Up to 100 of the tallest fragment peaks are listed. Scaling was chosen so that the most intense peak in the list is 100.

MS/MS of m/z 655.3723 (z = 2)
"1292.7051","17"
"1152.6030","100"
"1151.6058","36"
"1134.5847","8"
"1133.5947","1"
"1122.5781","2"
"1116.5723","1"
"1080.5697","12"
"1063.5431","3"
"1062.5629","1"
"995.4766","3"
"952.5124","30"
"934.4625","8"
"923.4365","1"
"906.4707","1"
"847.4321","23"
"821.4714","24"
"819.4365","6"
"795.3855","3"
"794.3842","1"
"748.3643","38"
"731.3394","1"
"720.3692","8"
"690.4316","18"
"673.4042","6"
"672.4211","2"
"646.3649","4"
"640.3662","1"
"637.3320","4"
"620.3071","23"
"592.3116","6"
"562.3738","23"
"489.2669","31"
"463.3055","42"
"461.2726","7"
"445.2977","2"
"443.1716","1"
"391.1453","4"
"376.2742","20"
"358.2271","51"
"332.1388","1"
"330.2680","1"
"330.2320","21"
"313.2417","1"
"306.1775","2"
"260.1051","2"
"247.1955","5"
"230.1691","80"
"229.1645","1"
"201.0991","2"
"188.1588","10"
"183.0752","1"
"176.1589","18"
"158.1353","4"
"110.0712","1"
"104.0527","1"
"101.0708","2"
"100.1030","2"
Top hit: [TMT6plex]-QMMQVSK[TMT6plex], 99%
Modified residues: a TMT 6/10/11-plex tag on the N-terminus and a TMT 6/10/11-plex tag on K7
Formula: C50[13C]8H102N12[15N]2O15S2
Mass error: +0.1 ppm
Share of listed intensity explained: 66%
Cleavages seen: 6 of 6
Source protein: Uncharacterized protein (NEMVEDRAFT_v1g212, A7SBZ1)
Taxon: Nematostella vectensis
Peak annotations:
101.0708: Imm-Q
104.0527: Imm-M
230.1691: tag ion
260.1051: int(MQ)
330.2320: a1
358.2271: b1
376.2742: y1
391.1453: int(MMQ)
445.2977: y2-H2O
461.2726: a2
463.3055: y2
489.2669: b2
562.3738: y3
592.3116: a3
620.3071: b3
646.3649: precursor-H2O(2+)
672.4211: y4-H2O
673.4042: y4-NH3
690.4316: y4
720.3692: a4
731.3394: b4-NH3
748.3643: b4
819.4365: a5
821.4714: y5
847.4321: b5
906.4707: a6
934.4625: b6
952.5124: y6

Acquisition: The sample under study is from Nematostella vectensis. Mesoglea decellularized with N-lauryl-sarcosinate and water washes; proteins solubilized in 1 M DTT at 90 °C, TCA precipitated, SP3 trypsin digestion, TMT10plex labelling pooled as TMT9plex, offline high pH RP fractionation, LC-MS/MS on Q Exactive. Sample details: material: decellularized mesoglea (extracellular matrix). Proteolysis: trypsin. MS used: Q Exactive.